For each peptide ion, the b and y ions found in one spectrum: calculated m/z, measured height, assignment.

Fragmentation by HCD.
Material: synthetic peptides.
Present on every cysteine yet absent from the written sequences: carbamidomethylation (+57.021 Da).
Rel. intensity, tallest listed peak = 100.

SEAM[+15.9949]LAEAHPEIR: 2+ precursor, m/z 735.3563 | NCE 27
175.119	16	y1
217.082	12	b2
288.119	20	b3
288.203	26	y2
417.246	4	y3
435.154	34	b4
461.741	4	y8 2+
514.298	100	y4
518.283	6	y9 2+
548.238	16	b5
591.800	30	y10 2+
619.276	11	b6
627.319	56	y11 2+
648.300	3	b12 2+
651.357	48	y5
691.840	6	y12 2+
722.394	49	y6
748.318	9	b7
819.355	15	b8
851.437	58	y7
922.474	77	y8
956.414	41	b9
1035.558	36	y9
1253.631	4	y11
1295.594	5	b12

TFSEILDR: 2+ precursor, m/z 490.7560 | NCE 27
175.119	7	y1
249.123	26	b2
290.146	3	y2
336.155	3	b3
403.230	12	y3
440.232	2	y7 2+
465.198	2	b4
516.314	15	y4
645.357	11	y5
732.389	100	y6
879.457	3	y7

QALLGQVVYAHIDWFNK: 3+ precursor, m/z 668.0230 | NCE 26
147.113	3	y1
200.103	14	b2
261.156	6	y2
313.187	18	b3
408.224	2	y3
426.271	2	b4
480.240	6	y7 2+
483.293	1	b5
515.759	3	y8 2+
594.303	10	y4
597.291	10	y9 2+
646.825	16	y10 2+
696.359	23	y11 2+
709.330	6	y5
760.388	9	y12 2+
788.899	100	y13 2+
822.414	7	y6
845.441	33	y14 2+
901.983	23	y15 2+
937.502	4	y16 2+
959.473	8	y7
1030.510	6	y8
1193.574	10	y9
1292.642	4	y10
1391.711	1	y11

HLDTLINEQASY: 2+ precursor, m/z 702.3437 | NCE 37
182.081	75	y1
251.150	44	b2
269.113	52	y2
340.150	4	y3
347.200	4	b6 2+
366.177	23	b3
404.222	2	b7 2+
467.225	36	b4
468.743	12	b8 2+
568.291	6	b10 2+
580.309	100	b5
693.393	70	b6
807.436	44	b7
936.479	23	b8
937.463	8	y8
1064.537	6	b9
1135.574	2	b10

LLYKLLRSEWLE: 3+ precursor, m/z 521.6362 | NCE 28
148.060	100	y1
227.175	22	b2
261.145	11	y2
390.239	5	b3
450.805	2	b7 2+
518.334	2	b4
558.842	24	b9 2+
631.418	3	b5
651.882	95	b10 2+
668.867	11	y10 2+
708.424	43	b11 2+
725.409	3	y11 2+
744.502	3	b6
900.603	3	b7
1116.678	5	b9
1302.757	7	b10

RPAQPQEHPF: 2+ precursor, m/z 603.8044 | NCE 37
166.086	3	y1
254.161	3	b2
263.139	100	y2
275.658	1	b5 2+
325.198	2	b3
339.688	1	b6 2+
400.198	2	y3
404.209	3	b7 2+
453.257	23	b4
472.738	15	b8 2+
521.265	2	b9 2+
550.310	1	b5
678.368	16	b6
754.352	3	y6
807.411	82	b7
944.470	51	b8

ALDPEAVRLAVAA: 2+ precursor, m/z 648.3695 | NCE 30
161.092	40	y2
185.128	49	b2
260.160	5	y3
300.155	49	b3
397.208	6	b4
426.732	15	b8 2+
498.795	94	y10 2+
518.793	11	b10 2+
568.327	6	b11 2+
597.288	5	b6
600.383	16	y6
699.451	15	y7
770.488	30	y8
852.457	18	b8
899.531	18	y9
996.584	100	y10
1036.579	19	b10
1111.611	32	y11
1135.647	18	b11

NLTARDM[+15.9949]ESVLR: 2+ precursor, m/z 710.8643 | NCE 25
175.119	100	y1
228.134	18	b2
288.203	9	y2
329.182	7	b3
474.303	76	y4
546.777	5	y9 2+
556.320	15	b5
597.301	9	y10 2+
603.346	7	y5
653.843	5	y11 2+
671.347	98	b6
750.381	64	y6
865.408	16	y7
947.425	45	b8
1133.526	22	b10
1246.610	49	b11

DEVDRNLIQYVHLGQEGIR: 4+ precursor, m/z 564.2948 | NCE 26
175.119	1	y1
245.077	28	b2
344.145	2	b3
345.224	3	y3
365.162	4	b6 2+
421.704	15	b7 2+
433.898	3	y11 3+
455.249	8	y8 2+
471.593	3	y12 3+
474.267	2	y4
478.246	4	b8 2+
504.783	6	y9 2+
542.275	1	b9 2+
586.315	21	y10 2+
599.336	4	y15 3+
637.678	37	y16 3+
650.344	81	y11 2+
659.347	11	y6
670.701	100	y17 3+
706.886	20	y12 2+
713.715	2	y18 3+
729.316	13	b6
763.428	1	y13 2+
772.431	5	y7
842.400	28	b7
909.490	4	y8
955.484	4	b8
1008.559	1	y9

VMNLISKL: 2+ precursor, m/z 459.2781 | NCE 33
132.102	10	y1
231.116	49	b2
260.197	52	y2
345.159	42	b3
347.229	100	y3
458.243	9	b4
460.313	55	y4
573.397	33	y5
687.440	86	y6
818.480	44	y7

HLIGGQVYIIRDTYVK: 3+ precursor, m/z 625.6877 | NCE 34
147.113	46	y1
246.181	16	y2
251.150	62	b2
364.234	10	b3
409.245	3	y3
478.277	3	b5
510.292	6	y4
585.830	3	y9 2+
606.336	11	b6
625.319	100	y5
683.385	4	b12 2+
699.393	3	y11 2+
705.404	6	b7
727.904	3	y12 2+
733.909	10	b13 2+
756.414	15	y13 2+
781.420	6	y6
812.956	25	y14 2+
815.441	9	b14 2+
868.468	4	b8
894.504	8	y7
1007.588	9	y8
1170.652	14	y9
1269.720	7	y10
1511.822	5	y13

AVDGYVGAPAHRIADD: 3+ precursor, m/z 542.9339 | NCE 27
134.045	3	y1
171.113	22	b2
249.072	2	y2
286.140	5	b3
343.161	2	b4
447.725	12	y8 2+
483.244	3	y9 2+
506.225	4	b5
511.754	15	y10 2+
561.289	21	y11 2+
642.820	6	y12 2+
662.314	5	b7
671.331	21	y13 2+
726.353	3	y6
728.844	100	y14 2+
778.379	3	y15 2+
797.390	2	y7
894.443	25	y8
965.480	3	y9
1022.501	12	y10
1121.570	3	y11